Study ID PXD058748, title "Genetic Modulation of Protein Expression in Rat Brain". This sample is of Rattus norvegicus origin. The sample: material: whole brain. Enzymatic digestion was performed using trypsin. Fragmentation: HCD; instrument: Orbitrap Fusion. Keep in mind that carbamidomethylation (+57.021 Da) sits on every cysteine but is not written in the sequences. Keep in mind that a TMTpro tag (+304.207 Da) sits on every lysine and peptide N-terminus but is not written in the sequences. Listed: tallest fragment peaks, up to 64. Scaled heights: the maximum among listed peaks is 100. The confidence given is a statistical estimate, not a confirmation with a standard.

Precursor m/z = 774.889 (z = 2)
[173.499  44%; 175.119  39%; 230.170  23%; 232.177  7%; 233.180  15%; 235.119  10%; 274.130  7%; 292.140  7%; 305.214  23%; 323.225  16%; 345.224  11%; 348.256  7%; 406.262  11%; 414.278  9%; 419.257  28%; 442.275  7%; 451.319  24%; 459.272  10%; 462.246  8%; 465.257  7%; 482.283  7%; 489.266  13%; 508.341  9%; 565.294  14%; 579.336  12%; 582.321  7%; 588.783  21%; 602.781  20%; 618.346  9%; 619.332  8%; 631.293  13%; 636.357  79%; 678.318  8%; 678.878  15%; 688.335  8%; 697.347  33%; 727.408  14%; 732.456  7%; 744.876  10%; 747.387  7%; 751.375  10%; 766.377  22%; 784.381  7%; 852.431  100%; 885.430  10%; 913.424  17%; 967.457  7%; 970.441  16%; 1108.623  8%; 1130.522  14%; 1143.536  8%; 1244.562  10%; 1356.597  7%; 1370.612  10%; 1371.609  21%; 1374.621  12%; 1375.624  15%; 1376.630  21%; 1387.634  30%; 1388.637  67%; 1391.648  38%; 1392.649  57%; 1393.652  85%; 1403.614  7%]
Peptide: NYDSEGPHGLR
Reliability: 0.99
Modified residues: only the fixed ones
Molecular formula: C60[13C]7H102N18[15N]2O22
Explained intensity: 41%
Bond coverage: 10 of 10
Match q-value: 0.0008
Protein: Gamma-glutamylaminecyclotransferase (Ggact, Q4KM86)
Location: 132-142
Taxon: Rattus norvegicus
Precursor neutral mass: 1547.763 Da
Residues the ladder does not order: none
Fragment assignments: y1 = 175.119 | int(GPH) = 292.140 | tag ion = 305.214 | y3 = 345.224 | b1 = 419.257 | y4-NH3 = 465.257 | y4 = 482.283 | b2-NH3 = 565.294 | y5 = 579.336 | b2 = 582.321 | b8^2 = 602.781 | y6-NH3 = 619.332 | b9^2 = 631.293 | y6 = 636.357 | b3 = 697.347 | y7-H2O = 747.387 | p-NH3^2 = 766.377 | b4 = 784.381 | y8 = 852.431 | a5 = 885.430 | b5 = 913.424 | y9 = 967.457 | b6 = 970.441 | y10 = 1130.522